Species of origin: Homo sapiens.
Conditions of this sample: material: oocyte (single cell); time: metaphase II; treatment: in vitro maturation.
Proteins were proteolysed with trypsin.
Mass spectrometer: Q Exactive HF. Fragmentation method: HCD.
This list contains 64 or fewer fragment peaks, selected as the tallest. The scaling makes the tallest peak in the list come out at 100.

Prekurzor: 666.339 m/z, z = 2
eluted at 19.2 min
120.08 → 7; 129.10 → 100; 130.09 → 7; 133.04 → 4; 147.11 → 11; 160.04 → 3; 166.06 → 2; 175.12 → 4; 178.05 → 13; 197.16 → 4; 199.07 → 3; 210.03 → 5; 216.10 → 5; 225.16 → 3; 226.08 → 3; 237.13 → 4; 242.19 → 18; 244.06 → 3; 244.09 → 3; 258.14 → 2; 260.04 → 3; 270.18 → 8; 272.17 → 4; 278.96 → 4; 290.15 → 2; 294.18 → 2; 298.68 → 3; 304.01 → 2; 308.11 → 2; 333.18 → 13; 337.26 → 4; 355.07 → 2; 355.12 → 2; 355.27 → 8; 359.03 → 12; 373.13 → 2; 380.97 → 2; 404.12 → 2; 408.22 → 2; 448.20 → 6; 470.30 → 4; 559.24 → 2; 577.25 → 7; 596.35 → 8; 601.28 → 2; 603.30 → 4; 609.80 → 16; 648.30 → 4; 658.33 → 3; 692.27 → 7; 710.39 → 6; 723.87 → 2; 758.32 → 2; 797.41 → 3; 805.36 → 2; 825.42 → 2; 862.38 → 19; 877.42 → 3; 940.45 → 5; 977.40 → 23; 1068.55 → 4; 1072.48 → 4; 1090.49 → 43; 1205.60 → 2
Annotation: y1-H2O (129.10), y1-NH3 (130.09), y1 (147.11), b2-NH3 (225.16), b2 (242.19), y2-H2O (258.14), y3 (333.18), b3-H2O (337.26), b3 (355.27), y4 (448.20), b4 (470.30), y5-H2O (559.24), y5 (577.25), y11-NH3²⁺ (601.28), y11²⁺ (609.80), y6 (692.27), y7 (805.36), y8 (862.38), y9 (977.40), y10-H2O (1072.48), y10 (1090.49)
Rank 1: LKLDGLDEDGEK (99%)
Elemental formula: C56H94N14O23
Calculated mass: 1330.6616 Da
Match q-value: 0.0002
Species: Homo sapiens
Neutral mass: 1330.663 Da
Order not shown by the fragments: G10-E11